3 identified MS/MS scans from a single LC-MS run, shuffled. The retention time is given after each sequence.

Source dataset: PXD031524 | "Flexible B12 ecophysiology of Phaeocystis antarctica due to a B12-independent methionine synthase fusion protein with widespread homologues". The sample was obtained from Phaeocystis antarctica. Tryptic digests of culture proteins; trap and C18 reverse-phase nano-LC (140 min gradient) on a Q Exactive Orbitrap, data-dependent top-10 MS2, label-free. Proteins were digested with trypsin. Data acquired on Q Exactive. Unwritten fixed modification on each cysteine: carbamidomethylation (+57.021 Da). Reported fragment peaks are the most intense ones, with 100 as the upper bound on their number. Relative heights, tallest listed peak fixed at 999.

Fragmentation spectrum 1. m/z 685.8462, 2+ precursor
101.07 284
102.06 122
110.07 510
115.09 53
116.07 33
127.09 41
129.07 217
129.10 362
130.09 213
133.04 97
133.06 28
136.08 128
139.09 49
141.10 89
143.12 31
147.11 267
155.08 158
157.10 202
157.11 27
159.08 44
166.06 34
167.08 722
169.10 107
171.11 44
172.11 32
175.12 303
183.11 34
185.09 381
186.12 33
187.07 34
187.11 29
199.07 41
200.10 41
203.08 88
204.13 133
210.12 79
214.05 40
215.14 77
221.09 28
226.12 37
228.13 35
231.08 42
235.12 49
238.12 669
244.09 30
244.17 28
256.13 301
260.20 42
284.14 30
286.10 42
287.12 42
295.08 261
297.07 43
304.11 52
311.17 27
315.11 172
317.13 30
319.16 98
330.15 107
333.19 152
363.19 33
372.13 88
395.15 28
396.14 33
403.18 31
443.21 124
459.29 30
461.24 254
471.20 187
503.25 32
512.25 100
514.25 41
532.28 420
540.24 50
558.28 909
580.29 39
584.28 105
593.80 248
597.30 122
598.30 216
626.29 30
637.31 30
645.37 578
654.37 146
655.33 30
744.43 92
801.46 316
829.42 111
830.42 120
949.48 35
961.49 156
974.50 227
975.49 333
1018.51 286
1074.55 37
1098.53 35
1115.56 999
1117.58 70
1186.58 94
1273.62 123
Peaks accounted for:
* 175.12 = y1
* 461.24 = y5
* 532.28 = y6
* 645.37 = y7
* 744.43 = y8
* 801.46 = y9
* 961.49 = y10
* 1018.51 = y11
* 1115.56 = y12
* 558.28 = y12++
* 593.80 = y13++
* 1273.62 = y14
* 637.31 = y14++
* 185.09 = b2
* 256.13 = b3
* 157.11 = y1-H2O
* 1098.53 = y12-NH3
* 167.08 = b2-H2O
* 238.12 = b3-H2O
* 157.10 = a2
* 228.13 = a3
* 101.07 = internal-AG-CO
* 127.09 = internal-PG-CO
* 129.07 = internal-AG
* 141.10 = internal-AP-CO
* 155.08 = internal-PG
* 159.08 = internal-SA
* 169.10 = internal-AP
* 226.12 = internal-APG
* 315.11 = internal-PGC
* 317.13 = internal-CGV
* 372.13 = internal-PGCG
* 471.20 = internal-PGCGV
* 584.28 = internal-PGCGVI
* 133.04 = C(cam) immonium
Sequence: PSAPGCGVIAGGATR
Est. probability: 99%
Retention time: 29.2 min

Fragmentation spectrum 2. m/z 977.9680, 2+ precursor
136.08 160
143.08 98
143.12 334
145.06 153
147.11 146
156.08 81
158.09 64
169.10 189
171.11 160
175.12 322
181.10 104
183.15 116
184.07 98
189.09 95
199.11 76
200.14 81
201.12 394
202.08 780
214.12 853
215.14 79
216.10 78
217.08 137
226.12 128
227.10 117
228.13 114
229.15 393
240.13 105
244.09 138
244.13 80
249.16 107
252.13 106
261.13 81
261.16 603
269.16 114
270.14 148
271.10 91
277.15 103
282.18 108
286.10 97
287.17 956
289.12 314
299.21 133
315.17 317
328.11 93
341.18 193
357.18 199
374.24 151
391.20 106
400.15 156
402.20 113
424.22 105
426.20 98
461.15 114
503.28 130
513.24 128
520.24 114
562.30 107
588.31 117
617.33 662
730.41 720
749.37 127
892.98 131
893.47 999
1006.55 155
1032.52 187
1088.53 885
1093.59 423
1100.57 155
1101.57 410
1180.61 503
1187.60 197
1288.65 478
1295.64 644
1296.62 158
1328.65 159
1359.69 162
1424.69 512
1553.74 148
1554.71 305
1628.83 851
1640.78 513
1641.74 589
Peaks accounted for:
* 147.11 = y1
* 261.16 = y2
* 374.24 = y3
* 503.28 = y4
* 617.33 = y5
* 730.41 = y6
* 893.47 = y7
* 1006.55 = y8
* 1093.59 = y9
* 1180.61 = y10
* 1295.64 = y11
* 1424.69 = y12
* 1553.74 = y13
* 1640.78 = y14
* 145.06 = b2
* 202.08 = b3
* 315.17 = b4
* 402.20 = b5
* 244.13 = y2-NH3
* 184.07 = b3-H2O
* 513.24 = b6-H2O
* 287.17 = a4
* 228.13 = internal-GGI
* 357.18 = internal-LNE
* 391.20 = internal-YLN
* 461.15 = internal-SEED
* 520.24 = internal-YLNE
* 136.08 = Y immonium
Sequence: SGGISEEDSSIYLNEINK
Est. probability: 99%
Retention time: 62.2 min

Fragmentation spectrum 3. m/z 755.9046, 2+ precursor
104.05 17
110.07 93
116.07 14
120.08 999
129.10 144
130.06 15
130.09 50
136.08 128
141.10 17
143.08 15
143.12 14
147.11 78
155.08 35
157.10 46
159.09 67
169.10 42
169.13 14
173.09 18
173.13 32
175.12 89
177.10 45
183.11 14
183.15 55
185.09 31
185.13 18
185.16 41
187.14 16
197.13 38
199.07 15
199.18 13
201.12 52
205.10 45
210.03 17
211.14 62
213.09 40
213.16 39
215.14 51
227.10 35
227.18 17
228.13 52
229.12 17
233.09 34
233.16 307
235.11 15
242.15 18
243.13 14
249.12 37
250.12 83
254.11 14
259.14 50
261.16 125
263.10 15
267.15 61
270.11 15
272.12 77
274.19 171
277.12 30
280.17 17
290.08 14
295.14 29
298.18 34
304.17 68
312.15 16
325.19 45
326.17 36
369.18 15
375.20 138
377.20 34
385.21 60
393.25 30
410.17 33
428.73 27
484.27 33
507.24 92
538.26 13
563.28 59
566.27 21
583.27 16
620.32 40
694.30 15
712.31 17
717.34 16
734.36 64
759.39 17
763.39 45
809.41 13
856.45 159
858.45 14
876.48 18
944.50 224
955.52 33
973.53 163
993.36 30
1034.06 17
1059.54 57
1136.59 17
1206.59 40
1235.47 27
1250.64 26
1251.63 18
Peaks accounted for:
* 147.11 = y1
* 377.20 = y3
* 563.28 = y4
* 763.39 = y6
* 876.48 = y7
* 973.53 = y8
* 1136.59 = y9
* 1250.64 = y10
* 261.16 = b2
* 375.20 = b3
* 538.26 = b4
* 129.10 = y1-H2O
* 130.09 = y1-NH3
* 955.52 = y8-H2O
* 233.16 = a2
* 173.13 = internal-IS-CO
* 183.11 = internal-IS-H2O
* 183.15 = internal-PI-CO
* 201.12 = internal-IS
* 211.14 = internal-PI
* 228.13 = internal-IN
* 280.17 = internal-PIS-H2O
* 298.18 = internal-PIS
* 120.08 = F immonium
* 136.08 = Y immonium
* 159.09 = W immonium
Sequence: FINYPISLWTEK
Est. probability: 99%
Retention time: 94.2 min